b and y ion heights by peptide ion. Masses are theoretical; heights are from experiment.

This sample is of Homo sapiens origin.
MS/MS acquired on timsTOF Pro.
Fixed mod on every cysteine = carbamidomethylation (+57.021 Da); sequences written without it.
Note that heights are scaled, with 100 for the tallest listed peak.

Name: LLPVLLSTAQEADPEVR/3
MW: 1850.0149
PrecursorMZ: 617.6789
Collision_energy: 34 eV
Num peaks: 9
403.230 56 y3
500.283 46 y4
615.310 44 y5
649.465 55 b6
686.347 45 y6
815.389 100 y7
943.448 55 y8
1115.533 14 y10
1315.649 63 y12

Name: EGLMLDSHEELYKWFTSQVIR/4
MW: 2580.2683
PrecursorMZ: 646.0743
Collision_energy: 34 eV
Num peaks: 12
387.271 55 y3
515.330 65 y4
544.280 72 b5
602.362 56 y5
703.410 90 y6
709.319 74 b12(2+)
849.946 100 y13(2+)
850.478 93 y7
883.398 77 b8
918.476 53 y14(2+)
1019.505 72 y16(2+)
1076.047 50 y17(2+)

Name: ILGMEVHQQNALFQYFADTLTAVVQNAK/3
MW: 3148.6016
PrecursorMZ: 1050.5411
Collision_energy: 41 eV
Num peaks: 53
284.197 18 b3
332.193 14 y3
415.237 24 b4
460.251 46 y4
518.766 26 b9(2+)
522.806 22 y10(2+)
544.280 19 b5
559.320 52 y5
575.787 14 b10(2+)
580.320 2 y11(2+)
611.306 52 b11(2+)
643.348 10 b6
658.388 57 y6
667.848 20 b12(2+)
689.372 17 y13(2+)
729.425 100 y7
741.382 11 b13(2+)
770.904 33 y14(2+)
780.407 8 b7
805.411 48 b14(2+)
830.473 97 y8
834.933 9 y15(2+)
886.943 68 b15(2+)
908.466 34 b8
908.467 16 y16(2+)
943.557 23 y9
960.477 36 b16(2+)
965.009 20 y17(2+)
995.996 21 b17(2+)
1036.524 33 b9
1044.605 15 y10
1053.509 13 b18(2+)
1057.549 13 y19(2+)
1104.033 36 b19(2+)
1150.567 10 b10
1159.632 37 y11
1160.575 20 b20(2+)
1185.608 21 y21(2+)
1211.099 17 b21(2+)
1221.604 10 b11
1230.669 23 y12
1246.618 5 b22(2+)
1254.138 2 y22(2+)
1296.152 23 b23(2+)
1334.688 4 b12
1345.686 23 b24(2+)
1368.193 18 y24(2+)
1377.737 32 y13
1481.757 5 b13
1502.255 11 b27(2+)
1518.766 12 y27(2+)
1540.801 19 y14
1609.816 13 b14

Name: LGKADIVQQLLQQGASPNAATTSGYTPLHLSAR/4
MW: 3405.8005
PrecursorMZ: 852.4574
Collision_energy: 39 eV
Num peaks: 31
370.245 32 b4
397.238 4 y7(2+)
447.761 50 y8(2+)
485.272 54 b5
583.331 33 y5
598.356 35 b6
651.844 17 y12(2+)
654.388 37 b12(2+)
696.415 16 y6
697.424 41 b7
718.417 100 b13(2+)
773.405 20 y15(2+)
782.446 41 b15(2+)
793.468 64 y7
825.483 23 b8
825.962 49 b16(2+)
830.426 38 y16(2+)
878.952 56 y17(2+)
894.516 36 y8
922.469 43 y18(2+)
957.987 42 y19(2+)
986.498 47 y20(2+)
1050.527 31 y21(2+)
1057.579 33 y9
1066.625 28 b10
1114.556 32 y22(2+)
1114.600 17 y10
1171.098 28 y23(2+)
1179.710 20 b11
1201.632 11 y11
1403.728 32 y13

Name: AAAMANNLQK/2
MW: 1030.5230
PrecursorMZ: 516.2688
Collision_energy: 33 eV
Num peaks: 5
502.298 48 y4
616.341 81 y5
687.378 100 y6
818.419 58 y7
889.456 68 y8

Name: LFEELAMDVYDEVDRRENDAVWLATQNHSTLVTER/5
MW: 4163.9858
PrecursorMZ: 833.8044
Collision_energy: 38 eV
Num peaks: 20
261.160 36 b2
390.202 18 b3
405.209 80 y3
471.754 78 y8(2+)
519.245 63 b4
528.775 74 y9(2+)
617.362 34 y5
632.329 51 b5
643.328 61 y11(2+)
678.847 44 y12(2+)
703.366 30 b6
718.409 50 y6
805.441 7 y7
834.407 100 b7
913.481 91 y16(2+)
1056.543 39 y9
1092.538 61 y19(2+)
1113.013 29 b18(2+)
1170.588 74 y20(2+)
1184.602 31 y10

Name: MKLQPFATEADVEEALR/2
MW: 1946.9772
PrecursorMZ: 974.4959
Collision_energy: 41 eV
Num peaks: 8
373.227 78 b3
488.283 99 y4
501.285 100 b4
745.407 25 b6
831.421 56 y7
902.458 72 y8
1203.585 33 y11
1447.706 78 y13

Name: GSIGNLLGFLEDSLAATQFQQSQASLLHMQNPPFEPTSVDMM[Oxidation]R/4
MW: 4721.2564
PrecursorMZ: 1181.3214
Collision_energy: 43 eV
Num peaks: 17
476.715 68 y8(2+)
542.293 47 b6
655.377 58 b7
711.823 88 y12(2+)
768.845 70 y13(2+)
855.370 78 y7
859.467 69 b9
898.394 54 y15(2+)
952.423 26 y8
972.551 28 b10
1123.524 49 y19(2+)
1159.042 100 y20(2+)
1223.072 37 y21(2+)
1266.588 87 y22(2+)
1325.586 21 y11
1394.646 74 y24(2+)
1468.180 30 y25(2+)

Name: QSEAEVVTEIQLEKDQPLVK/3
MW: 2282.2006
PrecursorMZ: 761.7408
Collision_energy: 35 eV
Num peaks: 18
345.140 47 b3
359.265 42 y3
416.178 19 b4
456.318 23 y4
545.220 24 b5
599.346 50 y10(2+)
644.289 33 b6
655.888 51 y11(2+)
699.404 26 y6
743.357 10 b7
770.933 100 y13(2+)
820.467 85 y14(2+)
827.499 41 y7
870.001 45 y15(2+)
934.522 21 y16(2+)
956.541 38 y8
970.041 45 y17(2+)
1069.625 9 y9

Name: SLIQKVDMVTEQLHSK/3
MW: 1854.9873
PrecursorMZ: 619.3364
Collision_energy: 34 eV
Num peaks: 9
371.204 94 y3
442.266 74 b4
612.346 89 y5
669.429 82 b6
741.389 74 y6
784.456 100 b7
828.443 26 y14(2+)
842.437 95 y7
1072.546 31 y9

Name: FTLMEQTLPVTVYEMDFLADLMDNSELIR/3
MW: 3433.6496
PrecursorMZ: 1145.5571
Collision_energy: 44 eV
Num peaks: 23
288.203 56 y2
401.287 73 y3
493.248 32 b4
530.330 60 y4
603.295 64 y10(2+)
617.362 92 y5
622.291 50 b5
731.405 42 y6
750.349 47 b6
846.432 100 y7
851.397 67 b7
964.481 57 b8
977.472 66 y8
1037.977 91 y17(2+)
1090.556 50 y9
1138.035 90 y19(2+)
1160.602 67 b10
1205.583 70 y10
1236.095 36 y21(2+)
1276.620 41 y11
1292.637 66 y22(2+)
1389.704 45 y12
1536.773 48 y13